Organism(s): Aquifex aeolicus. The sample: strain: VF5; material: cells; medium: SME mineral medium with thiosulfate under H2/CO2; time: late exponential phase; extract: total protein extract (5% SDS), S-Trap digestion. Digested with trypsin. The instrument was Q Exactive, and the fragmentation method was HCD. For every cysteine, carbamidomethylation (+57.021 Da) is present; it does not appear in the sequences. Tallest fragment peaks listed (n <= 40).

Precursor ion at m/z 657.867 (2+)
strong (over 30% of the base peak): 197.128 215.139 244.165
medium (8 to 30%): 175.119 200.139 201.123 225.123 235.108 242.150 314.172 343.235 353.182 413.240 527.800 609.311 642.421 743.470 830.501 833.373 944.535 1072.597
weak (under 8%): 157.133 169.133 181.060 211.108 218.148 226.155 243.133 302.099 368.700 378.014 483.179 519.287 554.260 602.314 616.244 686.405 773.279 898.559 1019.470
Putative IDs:
1. ELQNSTSVIVPK: 99%
Elemental formula: C57H99N15O20
Share of listed intensity explained: 66%
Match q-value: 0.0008
Protein match: NADH-quinone oxidoreductase subunit C/D 1 (nuoC1, O66826)
Protein positions: 23-34
Termini: one end was not made by the enzyme
Order not fixed by the main ion series: E1-L2, S7-I9, P11-K12
Interpreted peaks: 169.133: int(VP-CO), 197.128: int(VP), 215.139: a2, 225.123: b2-H2O, 226.155: y2-H2O, 242.150: int(LQ), 243.133: b2, 244.165: y2, 343.235: y3, 353.182: b3-H2O, 527.800: y10-H2O++, 554.260: b5-H2O, 642.421: y6, 743.470: y7, 830.501: y8, 944.535: y9, 1072.597: y10